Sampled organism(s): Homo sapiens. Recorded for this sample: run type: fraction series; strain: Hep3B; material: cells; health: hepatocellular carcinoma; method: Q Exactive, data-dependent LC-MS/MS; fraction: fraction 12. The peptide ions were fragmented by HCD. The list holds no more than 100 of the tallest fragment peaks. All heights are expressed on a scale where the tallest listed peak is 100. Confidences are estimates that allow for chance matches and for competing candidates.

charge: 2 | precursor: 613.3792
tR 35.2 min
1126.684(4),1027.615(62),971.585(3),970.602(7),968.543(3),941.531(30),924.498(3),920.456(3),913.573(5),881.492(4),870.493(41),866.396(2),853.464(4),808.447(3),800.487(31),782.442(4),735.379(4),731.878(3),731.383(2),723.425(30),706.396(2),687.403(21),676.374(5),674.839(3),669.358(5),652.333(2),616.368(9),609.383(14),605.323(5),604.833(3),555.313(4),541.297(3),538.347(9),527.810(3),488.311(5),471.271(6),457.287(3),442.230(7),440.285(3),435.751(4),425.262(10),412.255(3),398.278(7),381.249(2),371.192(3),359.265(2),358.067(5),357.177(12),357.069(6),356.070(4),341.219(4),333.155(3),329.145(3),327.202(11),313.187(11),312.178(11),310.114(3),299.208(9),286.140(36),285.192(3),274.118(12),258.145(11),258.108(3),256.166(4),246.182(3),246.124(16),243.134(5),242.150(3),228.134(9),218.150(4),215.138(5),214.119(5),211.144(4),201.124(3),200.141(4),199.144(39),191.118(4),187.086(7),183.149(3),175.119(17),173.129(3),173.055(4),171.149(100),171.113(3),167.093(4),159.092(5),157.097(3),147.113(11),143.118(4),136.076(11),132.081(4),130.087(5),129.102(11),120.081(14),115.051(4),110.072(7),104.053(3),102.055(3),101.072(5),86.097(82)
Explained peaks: 171.149 is a2 | 86.097 is imm(L/I) | 1027.615 is y10 | 199.144 is b2 | 800.487 is y7 | 687.403 is y6 | 327.202 is int(VGGI) | 129.102 is y1-18 | 147.113 is y1 | 313.187 is b4 | 616.368 is y5 | 228.134 is int(GGI) | 442.230 is int(LAQE) | 970.602 is y9 | 214.119 is int(VGG) | 130.087 is y1-17 | 913.573 is y8 | 488.311 is y4 | 215.138 is int(EI-28) | 243.134 is int(EI) | 101.072 is imm(Q) | 1126.684 is y11 | 256.166 is b3 | 115.051 is int(GG) | 143.118 is int(GI-28) | 341.219 is int(GGIL) | 246.182 is y2 | 171.113 is int(GI) | 102.055 is imm(E) | 457.287 is y8(2+) | 329.145 is int(AQE) | 285.192 is a4 | 258.108 is int(QE) | 157.097 is int(VG) | 371.192 is int(QEI) | 359.265 is y3
Proposed sequence: VVGGILAQEIVK
Confidence: confident, 99%
Error: -0.3 ppm
Matched intensity: 52%
Bonds covered: 11 of 11
From protein: SUMO-activating enzyme subunit 1 (SAE1, Q9UBE0)
Residues: 305-316
Taxon: Homo sapiens
Measured neutral mass: 1224.744 Da
Residues the ladder does not order: none